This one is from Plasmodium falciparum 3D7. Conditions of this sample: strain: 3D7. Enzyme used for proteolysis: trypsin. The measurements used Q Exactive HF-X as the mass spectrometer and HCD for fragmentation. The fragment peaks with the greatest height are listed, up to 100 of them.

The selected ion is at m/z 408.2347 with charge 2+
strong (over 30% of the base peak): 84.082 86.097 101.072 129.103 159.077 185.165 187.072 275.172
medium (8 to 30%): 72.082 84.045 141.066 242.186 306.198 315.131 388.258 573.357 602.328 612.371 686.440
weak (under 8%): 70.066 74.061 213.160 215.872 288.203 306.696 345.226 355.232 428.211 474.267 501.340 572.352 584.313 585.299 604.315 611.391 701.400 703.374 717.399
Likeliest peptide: DAQILQK
Confidence: 95%
Modifications: none | Calculated mass: 814.4549 Da | Intensity explained: 66% | Protein's organism: Plasmodium falciparum | Precursor neutral mass: 814.455 Da | Stretches of unproven order: D1-A2, Q6-K7
Fragment annotation: {"275.172": "y2+ +QK", "388.258": "y3+ +L", "501.340": "y4+ +I", "187.072": "b2+ +DA", "315.131": "b3+ +Q", "428.211": "b4+ +I", "129.103": "y1-H2O+", "612.371": "y5-NH3+", "159.077": "a2+", "355.232": "int QIL", "84.045": "immonium Q-NH3", "84.082": "immonium K-NH3", "86.097": "immonium L/I", "101.072": "immonium Q"}